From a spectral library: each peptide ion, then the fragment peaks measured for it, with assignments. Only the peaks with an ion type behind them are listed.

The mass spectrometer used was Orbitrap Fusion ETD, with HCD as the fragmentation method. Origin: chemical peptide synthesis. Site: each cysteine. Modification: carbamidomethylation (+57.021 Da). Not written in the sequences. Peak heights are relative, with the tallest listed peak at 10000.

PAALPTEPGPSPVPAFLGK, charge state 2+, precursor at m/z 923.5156
(240.134, 10000) [b3], (1166.656, 4684) [y12], (632.380, 4229) [y6], (353.220, 3567) [b4], (325.224, 3276) [a4], (1493.788, 2921) [y15],
(129.102, 2806) [y1-18], (120.081, 2582) [F immonium], (147.113, 2423) [y1], (169.097, 2121) [b2], (317.220, 898) [y3], (141.103, 896) [a2],
(185.128, 849) [int(AL)], (535.292, 793) [y11(2+)], (211.144, 753) [int(LP)], (1012.573, 737) [y10], (914.978, 727) [precursor-17(2+)], (583.840, 691) [y12(2+)],
(328.150, 670) [int(PTE)], (187.106, 670) [y2-17], (795.430, 665) [y16-17(2+)], (268.165, 650) [int(VPA)], (130.087, 505) [y1-17]
Est. probability: 0.90

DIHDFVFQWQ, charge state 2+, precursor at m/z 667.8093
(120.081, 10000) [F immonium], (727.342, 7427) [b6], (159.091, 6499) [W immonium], (333.154, 6377) [y2], (147.076, 5557) [y1], (110.071, 5368) [H immonium],
(1002.470, 4727) [b8], (628.264, 4652) [b5], (316.130, 3761) [y2-17], (130.050, 3354) [y1-17], (874.409, 3342) [b7], (481.203, 3229) [b4],
(366.176, 2574) [b3], (201.123, 2350) [a2], (600.275, 912) [a5], (251.150, 841) [int(IH)], (253.093, 768) [int(HD)], (229.118, 767) [b2],
(263.101, 685) [int(DF)], (276.133, 645) [int(FQ)], (101.071, 644) [Q immonium], (235.110, 586) [int(DF-28)]
Est. probability: 0.99